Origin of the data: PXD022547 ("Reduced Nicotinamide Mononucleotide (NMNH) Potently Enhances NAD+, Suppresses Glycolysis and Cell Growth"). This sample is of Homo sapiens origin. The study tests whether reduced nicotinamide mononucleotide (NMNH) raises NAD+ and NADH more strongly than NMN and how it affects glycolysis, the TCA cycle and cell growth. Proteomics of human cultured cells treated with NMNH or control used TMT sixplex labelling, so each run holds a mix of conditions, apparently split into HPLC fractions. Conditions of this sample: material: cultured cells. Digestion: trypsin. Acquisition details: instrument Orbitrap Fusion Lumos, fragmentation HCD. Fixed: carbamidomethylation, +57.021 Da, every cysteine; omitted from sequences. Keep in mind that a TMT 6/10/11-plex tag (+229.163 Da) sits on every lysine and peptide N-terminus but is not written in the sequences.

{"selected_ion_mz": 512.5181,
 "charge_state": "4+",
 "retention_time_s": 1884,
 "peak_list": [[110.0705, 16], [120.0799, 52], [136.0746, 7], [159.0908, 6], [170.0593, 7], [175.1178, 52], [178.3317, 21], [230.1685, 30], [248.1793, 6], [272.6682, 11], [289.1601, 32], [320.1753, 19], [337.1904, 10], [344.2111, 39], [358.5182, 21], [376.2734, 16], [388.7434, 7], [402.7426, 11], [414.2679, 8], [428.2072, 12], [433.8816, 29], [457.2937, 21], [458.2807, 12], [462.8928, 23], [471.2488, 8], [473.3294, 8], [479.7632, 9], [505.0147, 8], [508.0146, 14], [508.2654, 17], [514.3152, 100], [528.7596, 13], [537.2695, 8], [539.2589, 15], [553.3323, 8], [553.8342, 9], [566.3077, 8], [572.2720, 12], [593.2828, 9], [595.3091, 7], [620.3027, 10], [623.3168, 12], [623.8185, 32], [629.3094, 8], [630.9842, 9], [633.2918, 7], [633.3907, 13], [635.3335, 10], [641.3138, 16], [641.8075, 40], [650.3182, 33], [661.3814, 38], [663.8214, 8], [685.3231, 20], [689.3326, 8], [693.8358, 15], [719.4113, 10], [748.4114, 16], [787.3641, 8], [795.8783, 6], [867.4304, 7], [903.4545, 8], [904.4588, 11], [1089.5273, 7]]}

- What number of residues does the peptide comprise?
  Number of residues: 15.

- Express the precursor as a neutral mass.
  2046.043 Da, where the mass equals 4 times (m/z − 1.00728).

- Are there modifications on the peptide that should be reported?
  No.

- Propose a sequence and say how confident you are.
  NLGFSPEDREENVRR, high, 99%

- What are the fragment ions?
  514.3152 -> b3; 120.0799 -> Imm-F; 175.1178 -> y1; 641.8075 -> y10-NH3²⁺; 344.2111 -> b1; 661.3814 -> b4; 650.3182 -> y10²⁺; 230.1685 -> cleaved tag; 433.8816 -> y10³⁺; 462.8928 -> y11³⁺; 358.5182 -> y8³⁺; 457.2937 -> b2; 685.3231 -> y11-NH3²⁺; 320.1753 -> y7³⁺; 508.2654 -> prec-H2O⁴⁺+i; 748.4114 -> b5; 641.3138 -> y10-H2O²⁺; 693.8358 -> y11²⁺; 508.0146 -> prec-H2O⁴⁺; 528.7596 -> y8-NH3²⁺; 633.3907 -> a4; 623.3168 -> b9²⁺; 272.6682 -> y4²⁺; 337.1904 -> y5²⁺; 479.7632 -> y7²⁺; 593.2828 -> y9-NH3²⁺; 787.3641 -> y13-NH3²⁺; 537.2695 -> y8²⁺; 471.2488 -> y7-NH3²⁺; 1089.5273 -> b8; 795.8783 -> y13²⁺

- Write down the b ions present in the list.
  b1, b2, b3, b4, b5, b8 and b9.

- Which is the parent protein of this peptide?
  Bifunctional 3'-phosphoadenosine 5'-phosphosulfate synthase 1 (PAPSS1, O43252), residues 98 to 112.